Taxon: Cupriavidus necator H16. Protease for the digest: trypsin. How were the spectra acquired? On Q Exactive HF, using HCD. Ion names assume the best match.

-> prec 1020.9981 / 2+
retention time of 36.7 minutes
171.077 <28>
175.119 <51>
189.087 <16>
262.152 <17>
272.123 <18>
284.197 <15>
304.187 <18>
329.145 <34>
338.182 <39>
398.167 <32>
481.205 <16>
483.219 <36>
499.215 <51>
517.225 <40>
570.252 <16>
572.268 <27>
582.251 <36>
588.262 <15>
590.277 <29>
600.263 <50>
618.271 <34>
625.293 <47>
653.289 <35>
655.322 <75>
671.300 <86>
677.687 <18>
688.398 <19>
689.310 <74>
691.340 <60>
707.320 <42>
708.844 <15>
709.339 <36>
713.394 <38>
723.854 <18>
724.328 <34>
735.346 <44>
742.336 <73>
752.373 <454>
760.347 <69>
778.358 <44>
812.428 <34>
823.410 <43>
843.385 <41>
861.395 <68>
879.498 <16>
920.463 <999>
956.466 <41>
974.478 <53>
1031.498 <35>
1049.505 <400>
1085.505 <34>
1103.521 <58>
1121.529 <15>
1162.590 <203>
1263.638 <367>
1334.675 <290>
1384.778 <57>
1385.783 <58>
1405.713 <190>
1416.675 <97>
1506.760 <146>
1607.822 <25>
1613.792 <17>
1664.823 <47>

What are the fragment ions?
m/z 171.077: b2-H2O
m/z 175.119: y1
m/z 189.087: b2
m/z 272.123: b3-H2O
m/z 338.182: y2
m/z 481.205: int. PGYY
m/z 517.225: b6-H2O
m/z 618.271: b7-H2O
m/z 655.322: y5
m/z 689.310: b8-H2O
m/z 707.320: b8
m/z 735.346: y6-NH3
m/z 752.373: y6
m/z 760.347: b9-H2O
m/z 778.358: b9
m/z 823.410: y7
m/z 861.395: b10-H2O
m/z 920.463: y8
m/z 974.478: b11-H2O
m/z 1031.498: y9-H2O
m/z 1049.505: y9
m/z 1103.521: b12-H2O
m/z 1121.529: b12
m/z 1162.590: y10
m/z 1263.638: y11
m/z 1334.675: y12
m/z 1405.713: y13
m/z 1506.760: y14
m/z 1664.823: y16

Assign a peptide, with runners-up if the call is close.
1. TSTSGTTAATLEPAPPGYYR (prob. 0.99)

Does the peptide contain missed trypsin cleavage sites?
None.

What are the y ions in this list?
y1, y2, y5, y6, y7, y8, y9, y10, y11, y12, y13, y14 and y16.